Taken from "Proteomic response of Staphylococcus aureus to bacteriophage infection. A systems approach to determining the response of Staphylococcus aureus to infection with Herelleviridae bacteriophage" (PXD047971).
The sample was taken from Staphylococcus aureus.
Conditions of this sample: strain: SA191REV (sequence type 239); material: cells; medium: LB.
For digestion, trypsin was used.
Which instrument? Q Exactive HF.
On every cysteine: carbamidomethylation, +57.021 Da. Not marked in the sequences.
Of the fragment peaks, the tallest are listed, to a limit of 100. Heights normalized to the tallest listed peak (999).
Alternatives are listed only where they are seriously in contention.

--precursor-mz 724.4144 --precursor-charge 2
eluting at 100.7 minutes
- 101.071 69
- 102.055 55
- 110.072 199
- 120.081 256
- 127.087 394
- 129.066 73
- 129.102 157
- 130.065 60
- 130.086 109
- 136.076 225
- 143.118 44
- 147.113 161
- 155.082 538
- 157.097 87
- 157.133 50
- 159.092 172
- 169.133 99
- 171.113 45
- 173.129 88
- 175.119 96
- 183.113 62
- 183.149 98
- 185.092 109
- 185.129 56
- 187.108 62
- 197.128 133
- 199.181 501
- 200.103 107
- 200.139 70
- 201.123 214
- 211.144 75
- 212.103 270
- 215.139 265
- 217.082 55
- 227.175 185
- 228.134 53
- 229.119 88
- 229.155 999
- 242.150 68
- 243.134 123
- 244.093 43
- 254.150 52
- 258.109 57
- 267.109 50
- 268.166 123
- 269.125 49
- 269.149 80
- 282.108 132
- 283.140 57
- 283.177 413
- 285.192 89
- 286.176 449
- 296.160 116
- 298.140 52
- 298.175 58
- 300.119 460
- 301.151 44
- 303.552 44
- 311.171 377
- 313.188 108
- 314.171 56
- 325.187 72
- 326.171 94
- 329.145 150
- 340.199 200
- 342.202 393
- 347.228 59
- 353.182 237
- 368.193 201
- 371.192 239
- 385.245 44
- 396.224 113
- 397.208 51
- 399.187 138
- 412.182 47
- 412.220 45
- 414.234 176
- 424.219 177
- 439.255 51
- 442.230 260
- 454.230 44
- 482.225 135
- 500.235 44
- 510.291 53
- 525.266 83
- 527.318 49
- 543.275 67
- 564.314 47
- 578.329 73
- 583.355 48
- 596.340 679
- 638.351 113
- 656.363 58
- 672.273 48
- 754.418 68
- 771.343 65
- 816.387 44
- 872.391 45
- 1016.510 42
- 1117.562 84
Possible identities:
#1 EIAGAITPVPGGVGPL, 95%
Modified residues: none
Calculated mass: 1446.8082 Da
Error: +4.2 ppm
Backbone bonds with an ion: 9 of 15
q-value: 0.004
From protein: Bifunctional protein FolD (folD, Q99V34)
Residues: 250-265
Fragment assignments:
229.155  y2 +PL
286.176  y3 +G
385.245  y4 +V
596.340  y7 +PGG
243.134  b2 +EI
314.171  b3 +A
371.192  b4 +G
442.230  b5 +A
656.363  b7 +IT
211.144  y2-18
268.166  y3-18
296.160  b3-18
353.182  b4-18
424.219  b5-18
638.351  b7-18
102.055  a1
215.139  a2
414.234  a5
200.103  internal AGA
212.103  internal PGG
242.150  internal IAG
254.150  internal VPG
298.175  internal TPV
311.171  internal VPGG
313.188  internal IAGA
368.193  internal PGGVG